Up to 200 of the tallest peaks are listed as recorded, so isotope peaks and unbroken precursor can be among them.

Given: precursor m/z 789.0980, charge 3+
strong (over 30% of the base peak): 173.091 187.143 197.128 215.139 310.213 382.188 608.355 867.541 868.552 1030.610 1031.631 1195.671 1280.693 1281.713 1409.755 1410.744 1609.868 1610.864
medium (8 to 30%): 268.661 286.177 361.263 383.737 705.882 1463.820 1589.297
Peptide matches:
* LTLATAGQSLESYYPFHILLK (prob. 0.90)
Modified residues: none
Chemical formula: C112H173N25O31
Precursor mass error: -0.3 ppm
Explained intensity: 66%
Cleavages seen: 7 of 20
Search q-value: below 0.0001
Species: Saccharomyces cerevisiae
Measured neutral mass: 2364.272 Da
Order not shown by the fragments: L1-T2, L3-Q8, S9-L10, S12-Y13, P15-I18, L19-K21
Assignments: 173.091 -> AT internal; 187.143 -> y3²⁺; 197.128 -> b2-H2O; 215.139 -> b2; 286.177 -> TLA internal; 310.213 -> b3-H2O; 382.188 -> PFH internal; 608.355 -> PFHIL internal; 867.541 -> y7; 1030.610 -> y8; 1280.693 -> y10; 1409.755 -> y11; 1609.868 -> y13; 1610.864 -> y13 13C

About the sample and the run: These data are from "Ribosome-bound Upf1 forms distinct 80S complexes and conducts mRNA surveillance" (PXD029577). Material from Saccharomyces cerevisiae was analysed. Sample conditions: method: Orbitrap Fusion Lumos, C-terminal FLAG tag dataset. The digesting enzyme was trypsin.